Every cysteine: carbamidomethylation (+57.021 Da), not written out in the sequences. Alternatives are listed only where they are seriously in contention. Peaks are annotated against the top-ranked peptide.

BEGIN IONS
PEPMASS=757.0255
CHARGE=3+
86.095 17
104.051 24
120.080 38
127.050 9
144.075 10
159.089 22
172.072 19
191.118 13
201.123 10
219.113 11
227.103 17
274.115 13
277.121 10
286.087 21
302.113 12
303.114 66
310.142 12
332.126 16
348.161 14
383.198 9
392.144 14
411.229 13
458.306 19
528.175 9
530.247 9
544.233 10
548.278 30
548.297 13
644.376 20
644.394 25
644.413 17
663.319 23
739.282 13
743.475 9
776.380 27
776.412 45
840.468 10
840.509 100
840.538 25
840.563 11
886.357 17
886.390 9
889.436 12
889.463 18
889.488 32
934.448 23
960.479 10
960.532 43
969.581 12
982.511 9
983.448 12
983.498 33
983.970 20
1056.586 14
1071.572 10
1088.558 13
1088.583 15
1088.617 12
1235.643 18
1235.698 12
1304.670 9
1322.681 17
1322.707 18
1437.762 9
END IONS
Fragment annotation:
ion	m/z
y4	458.306
y5	644.394
y7	840.509
y9	1056.586
b2	219.113
b3	348.161
b6	739.282
b7	886.357
a2	191.118
internal FED	392.144
immonium L/I	86.095
immonium F	120.080
Sequences that fit:
  FAEFEDFPETSEPVWILGR, probability 0.90
Modified residues: none | Elemental formula: C107H149N23O32 | Theoretical neutral mass: 2268.0739 Da | Precursor error: -8.5 ppm | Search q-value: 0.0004 | Taxon: Homo sapiens | Measured neutral mass: 2268.055 Da | Residues whose order the peaks leave open: F1-A2, F4-D6, P8-T10, S11-E12, P13-V14, I16-R19

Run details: The sample comes from Homo sapiens. Sample conditions: material: induced pluripotent stem cells; strain: 32R1-P32. For digestion, trypsin was used. Note that the instrument was TripleTOF 5600.